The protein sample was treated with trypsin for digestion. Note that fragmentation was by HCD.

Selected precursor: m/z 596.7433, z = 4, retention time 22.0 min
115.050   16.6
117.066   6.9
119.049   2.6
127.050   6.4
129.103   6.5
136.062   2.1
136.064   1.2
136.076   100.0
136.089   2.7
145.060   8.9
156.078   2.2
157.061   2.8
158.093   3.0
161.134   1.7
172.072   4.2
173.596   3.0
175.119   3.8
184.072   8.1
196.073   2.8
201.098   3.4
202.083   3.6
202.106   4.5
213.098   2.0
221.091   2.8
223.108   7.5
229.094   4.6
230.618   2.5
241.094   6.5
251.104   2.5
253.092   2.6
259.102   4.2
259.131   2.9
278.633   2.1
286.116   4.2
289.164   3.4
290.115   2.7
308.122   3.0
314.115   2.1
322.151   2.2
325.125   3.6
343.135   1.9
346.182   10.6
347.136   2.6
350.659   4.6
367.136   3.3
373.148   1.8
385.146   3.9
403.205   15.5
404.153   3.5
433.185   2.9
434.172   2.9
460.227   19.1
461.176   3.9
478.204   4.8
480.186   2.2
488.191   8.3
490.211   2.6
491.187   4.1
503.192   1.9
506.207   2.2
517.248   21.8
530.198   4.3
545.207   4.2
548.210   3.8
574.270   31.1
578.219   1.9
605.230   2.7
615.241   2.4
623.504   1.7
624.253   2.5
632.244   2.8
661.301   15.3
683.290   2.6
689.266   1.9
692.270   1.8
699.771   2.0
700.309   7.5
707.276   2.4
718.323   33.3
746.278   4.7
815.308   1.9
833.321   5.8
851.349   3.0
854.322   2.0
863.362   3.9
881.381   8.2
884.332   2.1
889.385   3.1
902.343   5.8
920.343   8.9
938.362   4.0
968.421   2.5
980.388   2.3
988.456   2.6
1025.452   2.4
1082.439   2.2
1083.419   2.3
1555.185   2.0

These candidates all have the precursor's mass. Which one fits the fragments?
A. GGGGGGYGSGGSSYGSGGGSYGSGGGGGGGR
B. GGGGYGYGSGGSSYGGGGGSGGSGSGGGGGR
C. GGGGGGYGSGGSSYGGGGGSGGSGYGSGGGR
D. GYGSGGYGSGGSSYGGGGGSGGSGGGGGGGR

Answer: A
b and y ions with a match: 24 for A, 11 for B, 12 for C and 15 for D.

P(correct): 99%
Fragment assignments: 115.050 [b(2)+], 117.066 [int. GS-CO], 127.050 [int. GS-H2O], 136.076 [immonium Y], 145.060 [int. GS], 158.093 [y(1)-NH3+], 172.072 [b(3)+], 173.596 [y(4)++], 175.119 [y(1)+], 184.072 [int. GSG-H2O], 201.098 [a(4)+], 202.083 [int. GSG], 202.106 [y(5)++], 221.091 [int. GY], 223.108 [int. SY-CO], 229.094 [b(4)+], 230.618 [y(6)++], 251.104 [int. SY], 259.102 [int. GSGG], 259.131 [y(7)++], 286.116 [b(5)+], 289.164 [y(3)+], 322.151 [y(9)-H2O++], 325.125 [b(6)-H2O+], 343.135 [b(6)+], 346.182 [y(4)+], 350.659 [y(10)-H2O++], 403.205 [y(5)+], 460.227 [y(6)+], 478.204 [a(7)+], 488.191 [b(7)-H2O+], 506.207 [b(7)+], 517.248 [y(7)+], 545.207 [b(8)-H2O+], 574.270 [y(8)+], 632.244 [b(9)-H2O+], 661.301 [y(9)+], 689.266 [b(10)-H2O+], 700.309 [y(10)-H2O+], 707.276 [b(10)+], 718.323 [y(10)+], 746.278 [b(11)-H2O+], 833.321 [b(12)-H2O+], 881.381 [y(11)+], 920.343 [b(13)-H2O+], 938.362 [b(13)+], 968.421 [y(12)+], 1025.452 [y(13)+], 1083.419 [b(14)-H2O+]